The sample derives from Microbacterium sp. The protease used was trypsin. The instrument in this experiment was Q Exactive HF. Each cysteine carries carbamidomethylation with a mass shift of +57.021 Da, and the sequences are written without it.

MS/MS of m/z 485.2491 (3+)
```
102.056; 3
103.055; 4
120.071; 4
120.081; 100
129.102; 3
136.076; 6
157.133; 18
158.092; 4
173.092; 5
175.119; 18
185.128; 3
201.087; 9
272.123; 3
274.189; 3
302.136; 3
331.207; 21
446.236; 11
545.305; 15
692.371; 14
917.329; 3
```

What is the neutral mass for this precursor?
The neutral mass is 1452.725 Da, from (m/z − 1.00728) × 3.

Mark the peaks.
Imm-F: 120.08
y3: 331.21
y1: 175.12
y5: 545.31
y6: 692.37
y4: 446.24
b2: 201.09
a2: 173.09
y1-NH3: 158.09
internal VDG: 272.12
internal SDV: 302.14
y2: 274.19
Imm-E: 102.06

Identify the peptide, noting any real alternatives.
AEISDVFFVDGVR
How sure: almost certain

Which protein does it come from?
Thiolase family protein (NMQ05_08500, A0ACD4BAB6, Microbacterium maritypicum), residues 2 to 14; number of other genes with the same peptide: 3.

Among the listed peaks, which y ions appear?
y1, y2, y3, y4, y5 and y6.

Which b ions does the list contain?
b2.

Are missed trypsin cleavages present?
Missed sites: 0.